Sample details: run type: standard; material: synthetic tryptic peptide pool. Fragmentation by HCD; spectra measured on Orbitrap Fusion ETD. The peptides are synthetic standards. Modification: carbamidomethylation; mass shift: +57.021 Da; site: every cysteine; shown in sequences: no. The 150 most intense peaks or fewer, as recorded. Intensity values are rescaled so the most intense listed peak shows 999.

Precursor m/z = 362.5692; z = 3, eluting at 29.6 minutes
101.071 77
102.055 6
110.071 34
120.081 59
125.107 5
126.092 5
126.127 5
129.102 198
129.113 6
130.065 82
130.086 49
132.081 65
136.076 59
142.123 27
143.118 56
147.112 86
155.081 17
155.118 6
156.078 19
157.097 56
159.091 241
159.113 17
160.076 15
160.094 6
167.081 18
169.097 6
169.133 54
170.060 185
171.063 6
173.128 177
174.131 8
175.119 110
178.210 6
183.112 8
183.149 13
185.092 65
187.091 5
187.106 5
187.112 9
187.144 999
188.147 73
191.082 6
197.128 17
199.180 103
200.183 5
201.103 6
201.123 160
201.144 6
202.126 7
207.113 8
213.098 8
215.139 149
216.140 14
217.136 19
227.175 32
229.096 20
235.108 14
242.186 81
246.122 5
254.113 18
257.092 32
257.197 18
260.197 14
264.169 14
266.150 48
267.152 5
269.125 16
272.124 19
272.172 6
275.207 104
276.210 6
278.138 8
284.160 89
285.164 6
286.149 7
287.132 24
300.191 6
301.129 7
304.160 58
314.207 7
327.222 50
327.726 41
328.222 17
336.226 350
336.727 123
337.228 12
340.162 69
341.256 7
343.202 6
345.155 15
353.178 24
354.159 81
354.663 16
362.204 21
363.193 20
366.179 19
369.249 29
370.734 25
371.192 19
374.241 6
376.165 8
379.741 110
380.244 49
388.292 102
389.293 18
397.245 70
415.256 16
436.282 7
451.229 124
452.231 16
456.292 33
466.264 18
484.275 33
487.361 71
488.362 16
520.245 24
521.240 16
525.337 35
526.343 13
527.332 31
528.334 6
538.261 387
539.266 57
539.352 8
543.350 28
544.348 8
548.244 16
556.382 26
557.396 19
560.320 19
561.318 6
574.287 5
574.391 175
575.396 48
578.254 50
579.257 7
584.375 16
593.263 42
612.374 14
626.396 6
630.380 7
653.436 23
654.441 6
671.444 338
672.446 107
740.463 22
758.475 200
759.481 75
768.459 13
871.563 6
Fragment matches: 147.112 (y1 +K), 275.207 (y2 +K), 388.292 (y3 +L), 487.361 (y4 +V), 574.391 (y5 +S), 671.444 (y6 +P), 336.226 (y6 2+), 758.475 (y7 +S), 379.741 (y7 2+), 871.563 (y8 +I), 436.282 (y8 2+), 215.139 (b2 +TL), 415.256 (b4 +IS), 129.102 (y1-H2O), 130.086 (y1-NH3), 257.197 (y2-H2O), 556.382 (y5-H2O), 653.436 (y6-H2O), 327.222 (y6-H2O 2+), 740.463 (y7-H2O), 370.734 (y7-H2O 2+), 197.128 (b2-H2O), 397.245 (b4-H2O), 187.144 (a2), 543.350 (prec 2+), 157.097 (int(SP-CO)), 159.113 (int(SV-CO)), 167.081 (int(SP-H2O)), 169.097 (int(SV-H2O)), 173.128 (int(IS-CO)), 183.112 (int(IS-H2O)), 185.092 (int(SP)), 187.106 (int(SV)), 199.180 (int(LI-CO)), 201.123 (int(IS)), 227.175 (int(LI)), 242.186 (int(LK)), 254.113 (int(SPS-H2O)), 266.150 (int(PSV-H2O)), 272.124 (int(SPS)), 284.160 (int(PSV)), 300.191 (int(SVL)), 314.207 (int(LIS)), 341.256 (int(VLK)), 371.192 (int(SPSV)), 525.337 (int(PSVLK)), 174.131 (int(IS-CO) M+1), 188.147 (a2 M+1), 200.183 (int(LI-CO) M+1), 202.126 (int(IS) M+1), 216.140 (b2 M+1), 267.152 (int(PSV-H2O) M+1), 276.210 (y2 M+1), 285.164 (int(PSV) M+1), 327.726 (y6-H2O 2+ M+1), 328.222 (y6-H2O 2+ M+2), 336.727 (y6 2+ M+1), 337.228 (y6 2+ M+2), 380.244 (y7 2+ M+1), 389.293 (y3 M+1), 488.362 (y4 M+1), 526.343 (int(PSVLK) M+1), 575.396 (y5 M+1), 654.441 (y6-H2O M+1), 672.446 (y6 M+1), 759.481 (y7 M+1)
Possible identities:
1) TLISPSVLKK: 99%
Molecular formula: C50H92N12O14
Calculated mass: 1084.6856 Da
Share of listed intensity explained: 64%
Precursor neutral mass: 1084.686 Da